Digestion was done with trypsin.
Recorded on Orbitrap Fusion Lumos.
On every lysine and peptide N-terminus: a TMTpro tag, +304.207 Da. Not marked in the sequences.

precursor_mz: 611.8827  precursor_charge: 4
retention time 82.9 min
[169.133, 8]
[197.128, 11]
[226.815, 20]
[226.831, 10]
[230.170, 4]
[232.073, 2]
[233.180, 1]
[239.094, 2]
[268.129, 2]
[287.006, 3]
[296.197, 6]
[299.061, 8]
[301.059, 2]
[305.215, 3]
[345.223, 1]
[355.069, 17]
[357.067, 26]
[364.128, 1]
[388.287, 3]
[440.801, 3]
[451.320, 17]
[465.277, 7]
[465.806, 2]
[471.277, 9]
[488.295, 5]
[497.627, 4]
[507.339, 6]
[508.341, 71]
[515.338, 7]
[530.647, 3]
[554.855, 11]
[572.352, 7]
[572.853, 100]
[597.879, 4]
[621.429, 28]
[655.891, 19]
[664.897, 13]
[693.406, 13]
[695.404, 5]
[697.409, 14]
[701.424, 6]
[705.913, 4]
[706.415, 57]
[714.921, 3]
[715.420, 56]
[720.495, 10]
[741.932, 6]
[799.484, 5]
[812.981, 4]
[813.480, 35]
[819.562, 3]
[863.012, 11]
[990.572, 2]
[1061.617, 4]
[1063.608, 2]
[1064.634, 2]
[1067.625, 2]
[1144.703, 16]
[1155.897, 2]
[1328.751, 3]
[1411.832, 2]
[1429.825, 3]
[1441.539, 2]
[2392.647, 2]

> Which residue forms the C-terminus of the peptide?
K = lysine.

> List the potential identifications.
RLSLVGVDPSTPVVVLGK (confidence 99%)

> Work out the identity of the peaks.
572.853 b8^2
508.341 y2
706.415 b11-H2O^2
715.420 b11^2
813.480 b13^2
621.429 y3
655.891 b10-H2O^2
451.320 y1
1144.703 b8
664.897 b10^2
863.012 b14^2
197.128 internal PV
720.495 y4
169.133 internal PV-CO
515.338 b7^2
296.197 internal PVV
819.562 y5
305.215 cleaved tag
1429.825 b11
465.806 b6^2
1411.832 b11-H2O